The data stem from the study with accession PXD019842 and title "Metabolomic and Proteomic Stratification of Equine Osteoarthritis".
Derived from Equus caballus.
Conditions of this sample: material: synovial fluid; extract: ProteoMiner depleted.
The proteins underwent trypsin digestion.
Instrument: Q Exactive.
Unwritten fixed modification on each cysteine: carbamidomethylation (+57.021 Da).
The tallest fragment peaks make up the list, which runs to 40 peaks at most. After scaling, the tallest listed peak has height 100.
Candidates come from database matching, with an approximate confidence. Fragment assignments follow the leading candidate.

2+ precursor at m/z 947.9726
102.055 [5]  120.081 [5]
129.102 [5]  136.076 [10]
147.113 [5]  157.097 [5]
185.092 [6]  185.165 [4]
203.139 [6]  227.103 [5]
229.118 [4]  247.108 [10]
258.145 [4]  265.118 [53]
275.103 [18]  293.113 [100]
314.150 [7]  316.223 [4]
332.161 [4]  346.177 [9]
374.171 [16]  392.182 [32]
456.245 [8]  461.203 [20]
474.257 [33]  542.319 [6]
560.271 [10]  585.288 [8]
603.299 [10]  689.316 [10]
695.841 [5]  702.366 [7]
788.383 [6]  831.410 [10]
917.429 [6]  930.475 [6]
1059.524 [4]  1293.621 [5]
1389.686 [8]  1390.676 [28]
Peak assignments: a1 at 102.055 | immonium F at 120.081 | y1-18 at 129.102 | immonium Y at 136.076 | y1 at 147.113 | int PS-28 at 157.097 | int PS at 185.092 | int EP at 227.103 | int EV at 229.118 | y2-18 at 258.145 | a2 at 265.118 | b2-18 at 275.103 | b2 at 293.113 | int PSF-18 at 314.150 | int PSF at 332.161 | b3-18 at 374.171 | b3 at 392.182 | y4-18 at 456.245 | int PSFE at 461.203 | y4 at 474.257 | int PSFEV at 560.271 | y5-18 at 585.288 | y5 at 603.299 | int PSFEVQ[Deamidated] at 689.316 | y12(2+) at 695.841 | y6 at 702.366 | y7 at 831.410 | y8 at 930.475 | y9 at 1059.524 | y11 at 1293.621 | y12 at 1390.676
Putative IDs:
#1 EYVLPSFEVQ[Deamidated]VEPTEK | 99%
Elemental formula: C87H131N17O30 | Precursor error: +3.1 ppm | Explained intensity: 88% | Cleavages seen: 11 of 15 | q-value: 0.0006 | From protein: Complement C3 (C3, A0A9L0RG95) | Species: Equus caballus | Observed mass: 1893.931 Da | Order not fixed by the main ion series: E1-Y2, S6-F7, P13-E15